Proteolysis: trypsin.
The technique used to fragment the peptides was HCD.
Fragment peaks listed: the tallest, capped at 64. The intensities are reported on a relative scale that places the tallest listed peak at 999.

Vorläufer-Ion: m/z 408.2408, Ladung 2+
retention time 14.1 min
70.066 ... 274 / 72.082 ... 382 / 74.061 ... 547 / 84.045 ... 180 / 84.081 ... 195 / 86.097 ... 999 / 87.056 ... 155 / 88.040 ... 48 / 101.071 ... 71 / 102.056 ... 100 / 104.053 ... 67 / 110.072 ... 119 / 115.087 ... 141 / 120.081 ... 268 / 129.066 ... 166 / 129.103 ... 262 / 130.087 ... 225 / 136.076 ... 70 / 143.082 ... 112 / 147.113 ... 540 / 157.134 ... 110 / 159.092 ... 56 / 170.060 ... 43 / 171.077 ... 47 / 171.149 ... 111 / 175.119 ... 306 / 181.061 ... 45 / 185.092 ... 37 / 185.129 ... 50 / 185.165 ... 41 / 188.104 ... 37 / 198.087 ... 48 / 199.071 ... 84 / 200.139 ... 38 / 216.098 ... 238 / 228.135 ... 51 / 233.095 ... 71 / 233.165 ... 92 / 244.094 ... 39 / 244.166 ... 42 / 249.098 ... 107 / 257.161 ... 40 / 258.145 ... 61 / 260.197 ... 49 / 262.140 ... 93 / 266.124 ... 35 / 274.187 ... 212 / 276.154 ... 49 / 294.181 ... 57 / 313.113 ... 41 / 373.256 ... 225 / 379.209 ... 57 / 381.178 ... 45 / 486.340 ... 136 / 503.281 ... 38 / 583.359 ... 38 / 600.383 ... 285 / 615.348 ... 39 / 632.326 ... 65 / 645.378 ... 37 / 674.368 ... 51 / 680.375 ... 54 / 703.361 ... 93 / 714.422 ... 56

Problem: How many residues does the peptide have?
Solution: 7 residues.

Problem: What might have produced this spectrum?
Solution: SQNIVVR
Confidence: 99%

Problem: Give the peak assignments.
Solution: 72.082: Imm-V, 84.045: Imm-Q-NH3, 86.097: Imm-L/I, 87.056: Imm-N, 101.071: Imm-Q, 175.119: y_1, 188.104: a_2, 198.087: b_2-H2O, 199.071: b_2-NH3, 216.098: b_2, 257.161: y_2-NH3, 274.187: y_2, 313.113: b_3-NH3, 373.256: y_3, 486.340: y_4, 583.359: y_5-NH3, 600.383: y_5

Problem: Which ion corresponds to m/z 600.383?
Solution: At m/z 600.383 the ion is y_5, which denotes the last 5 residues (NIVVR), charge 1+.

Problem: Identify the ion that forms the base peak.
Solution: At m/z 86.097: Imm-L/I, corresponding to the immonium ion of leucine or isoleucine.

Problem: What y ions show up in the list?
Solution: y1, y2, y3, y4 and y5.